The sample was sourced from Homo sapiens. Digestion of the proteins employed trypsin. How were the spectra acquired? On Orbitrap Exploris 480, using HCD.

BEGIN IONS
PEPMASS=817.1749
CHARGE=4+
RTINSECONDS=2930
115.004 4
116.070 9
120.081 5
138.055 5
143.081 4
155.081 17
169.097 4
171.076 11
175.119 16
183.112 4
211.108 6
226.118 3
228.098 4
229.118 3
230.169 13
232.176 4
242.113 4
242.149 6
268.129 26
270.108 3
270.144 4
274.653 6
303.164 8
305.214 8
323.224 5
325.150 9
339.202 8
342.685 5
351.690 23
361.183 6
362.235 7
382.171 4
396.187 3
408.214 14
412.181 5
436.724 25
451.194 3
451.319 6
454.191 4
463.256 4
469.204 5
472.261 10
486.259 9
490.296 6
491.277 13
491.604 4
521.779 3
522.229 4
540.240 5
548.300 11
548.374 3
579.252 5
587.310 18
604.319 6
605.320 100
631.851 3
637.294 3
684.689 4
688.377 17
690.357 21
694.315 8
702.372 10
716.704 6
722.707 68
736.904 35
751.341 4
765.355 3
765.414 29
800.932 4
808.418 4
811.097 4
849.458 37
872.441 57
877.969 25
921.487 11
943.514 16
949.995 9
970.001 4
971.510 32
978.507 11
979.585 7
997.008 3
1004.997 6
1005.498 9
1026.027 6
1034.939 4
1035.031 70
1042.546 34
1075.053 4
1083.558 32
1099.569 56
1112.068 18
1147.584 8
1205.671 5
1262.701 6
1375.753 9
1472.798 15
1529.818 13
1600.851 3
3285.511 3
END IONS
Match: not identified
Measured neutral mass: 3264.670 Da